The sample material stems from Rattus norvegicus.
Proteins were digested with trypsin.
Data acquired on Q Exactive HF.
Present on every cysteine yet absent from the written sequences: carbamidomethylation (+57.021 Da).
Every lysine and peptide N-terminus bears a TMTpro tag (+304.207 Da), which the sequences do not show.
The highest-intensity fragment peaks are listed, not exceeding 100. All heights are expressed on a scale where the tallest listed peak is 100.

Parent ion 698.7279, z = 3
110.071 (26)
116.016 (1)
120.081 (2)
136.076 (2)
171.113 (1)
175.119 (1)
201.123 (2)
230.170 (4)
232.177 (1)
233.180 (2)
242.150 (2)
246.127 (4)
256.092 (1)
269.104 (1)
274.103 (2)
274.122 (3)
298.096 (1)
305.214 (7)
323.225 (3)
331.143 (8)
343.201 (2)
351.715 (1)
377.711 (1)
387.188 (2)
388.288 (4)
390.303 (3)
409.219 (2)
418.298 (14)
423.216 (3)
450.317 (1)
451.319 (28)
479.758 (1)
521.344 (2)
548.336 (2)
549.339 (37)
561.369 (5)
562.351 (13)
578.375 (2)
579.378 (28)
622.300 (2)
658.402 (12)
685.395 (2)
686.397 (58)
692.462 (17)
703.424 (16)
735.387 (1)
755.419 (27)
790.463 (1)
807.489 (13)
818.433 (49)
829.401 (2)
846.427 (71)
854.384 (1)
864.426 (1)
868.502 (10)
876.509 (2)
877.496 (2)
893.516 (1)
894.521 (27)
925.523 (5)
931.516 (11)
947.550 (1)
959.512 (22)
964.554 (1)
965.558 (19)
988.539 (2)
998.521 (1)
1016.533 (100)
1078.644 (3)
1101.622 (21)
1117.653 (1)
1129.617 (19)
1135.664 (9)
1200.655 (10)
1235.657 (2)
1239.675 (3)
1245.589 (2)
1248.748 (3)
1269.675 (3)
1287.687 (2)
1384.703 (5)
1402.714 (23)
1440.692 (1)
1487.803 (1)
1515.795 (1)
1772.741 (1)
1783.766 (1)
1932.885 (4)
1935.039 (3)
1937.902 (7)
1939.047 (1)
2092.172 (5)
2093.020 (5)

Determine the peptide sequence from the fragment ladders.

The precursor, m/z 698.7279 with charge state 3+, has neutral mass 2093.162 Da.

y ladder, starting at 19.018 for water plus a proton, read from the C-terminus:
y1 451.319: +432.301 = K(+304.21)
y2 579.378: +128.059 = Q
y3 692.462: +113.084 = L/I
y4 807.489: +115.027 = D
y5 894.521: +87.032 = S
y6 965.558: +71.037 = A
y7 1078.644: +113.086 = L/I
y8 1135.664: +57.020 = G
y9 1248.748: +113.084 = L/I
From the last y ion to the whole peptide (MH+): 845.42 = residues not identified by this step

b ladder as read from the N-terminus, with a proton (1.007) as the base:
b1 418.298: +417.291 = L/I with the terminal +304.21
b2 549.339: +131.041 = M
b3 686.397: +137.058 = H
b4 846.427: +160.030 = C(+57.02)
b5 959.512: +113.085 = L/I
b6 1016.533: +57.021 = G
b7 1129.617: +113.084 = L/I
b8 1200.655: +71.038 = A
b9 1287.687: +87.032 = S
b10 1402.714: +115.027 = D
b11 1515.795: +113.081 = L/I
MH+ minus water minus the last b ion: 560.36 = maybe K(+304.21) + Q; order not shown

For the matched peptide, IMHCLGLASDIQK, the calculated mass is 2093.162 Da. The mass differences alone cannot distinguish L from I.

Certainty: 99%
Annotated peaks: 110.071 Imm-H | 171.113 internal LG | 242.150 internal IQ | 246.127 internal CL-CO | 256.092 internal ASD-H2O | 269.104 internal MH | 274.103 internal ASD | 274.122 internal CL | 298.096 internal HC | 305.214 intact tag | 331.143 internal CLG | 387.188 internal LASD | 390.303 a1 | 418.298 b1 | 451.319 y1 | 521.344 a2 | 549.339 b2 | 561.369 y2-H2O | 562.351 y2-NH3 | 579.378 y2 | 658.402 a3 | 686.397 b3 | 692.462 y3 | 790.463 y4-NH3 | 807.489 y4 | 818.433 a4 | 846.427 b4 | 876.509 y5-H2O | 877.496 y5-NH3 | 894.521 y5 | 931.516 a5 | 947.550 y6-H2O | 959.512 b5 | 965.558 y6 | 988.539 a6 | 998.521 b6-H2O | 1016.533 b6 | 1078.644 y7 | 1101.622 a7 | 1117.653 y8-H2O | 1129.617 b7 | 1135.664 y8 | 1200.655 b8 | 1248.748 y9 | 1269.675 b9-H2O | 1287.687 b9 | 1384.703 b10-H2O | 1402.714 b10 | 1487.803 a11 | 1515.795 b11